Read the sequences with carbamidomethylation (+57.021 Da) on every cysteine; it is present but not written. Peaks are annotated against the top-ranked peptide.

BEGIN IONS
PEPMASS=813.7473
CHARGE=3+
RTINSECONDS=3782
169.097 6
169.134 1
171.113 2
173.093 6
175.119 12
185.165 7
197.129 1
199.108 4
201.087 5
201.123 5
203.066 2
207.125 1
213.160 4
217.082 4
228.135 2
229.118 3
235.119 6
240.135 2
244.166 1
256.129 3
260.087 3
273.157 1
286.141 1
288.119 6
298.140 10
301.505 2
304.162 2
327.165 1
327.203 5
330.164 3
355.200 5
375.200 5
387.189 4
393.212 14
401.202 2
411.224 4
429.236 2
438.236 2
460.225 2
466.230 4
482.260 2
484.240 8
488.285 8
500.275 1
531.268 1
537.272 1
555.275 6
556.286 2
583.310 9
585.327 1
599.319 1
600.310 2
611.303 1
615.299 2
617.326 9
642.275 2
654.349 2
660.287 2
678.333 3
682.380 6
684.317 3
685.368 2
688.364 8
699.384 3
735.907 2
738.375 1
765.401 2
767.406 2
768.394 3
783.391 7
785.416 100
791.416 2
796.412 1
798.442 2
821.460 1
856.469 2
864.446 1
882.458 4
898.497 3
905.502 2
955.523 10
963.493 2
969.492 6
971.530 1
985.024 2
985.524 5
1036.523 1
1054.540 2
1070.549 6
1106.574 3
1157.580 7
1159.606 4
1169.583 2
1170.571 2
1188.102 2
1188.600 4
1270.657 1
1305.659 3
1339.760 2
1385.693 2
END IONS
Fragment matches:
| m/z | ion |
|---|---|
| 175.119 | y1 |
| 304.162 | y2 |
| 375.200 | y3 |
| 488.285 | y4 |
| 617.326 | y5 |
| 688.364 | y6 |
| 785.416 | y7 |
| 393.212 | y7++ |
| 898.497 | y8 |
| 955.523 | y9 |
| 1070.549 | y10 |
| 1157.580 | y11 |
| 1270.657 | y12 |
| 1385.693 | y13 |
| 201.087 | b2 |
| 298.140 | b3 |
| 555.275 | b6 |
| 684.317 | b7 |
| 783.391 | b8 |
| 882.458 | b9 |
| 1054.540 | b11 |
| 599.319 | y5-H2O |
| 767.406 | y7-H2O |
| 768.394 | y7-NH3 |
| 537.272 | b6-H2O |
| 864.446 | b9-H2O |
| 1036.523 | b11-H2O |
| 173.093 | a2 |
| 169.097 | int PA |
| 171.113 | int GI |
| 199.108 | int PT |
| 201.123 | int VT |
| 203.066 | int SD |
| 229.118 | int VE |
| 256.129 | int PTG |
| 260.087 | int SDG |
| 286.141 | int GVE |
| 288.119 | int TAD |
| 355.200 | int PTGV |
| 387.189 | int TGVE |
| 401.202 | int TADL |
| 411.224 | int IPAE |
| 429.236 | int EVVT |
| 482.260 | int PAEIA |
| 484.240 | int PTGVE |
| 583.310 | int PTGVEV |
| 611.303 | int PAEIAE |
Suggested sequence: AEPTGVEVVTADLSDGIPAEIAER (prob. 99%)
Modifications: none
Mass error: +1.0 ppm
Intensity explained: 70%
Species: Streptomyces peucetius
Measured neutral mass: 2438.220 Da
Residues the ladder does not order: A1-E2, T4-V6, T10-A11

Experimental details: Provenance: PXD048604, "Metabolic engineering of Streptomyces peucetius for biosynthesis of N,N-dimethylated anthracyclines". Sample from Streptomyces peucetius subsp. caesius. Digestion was done with trypsin. How were the spectra acquired? On Q Exactive HF, using HCD.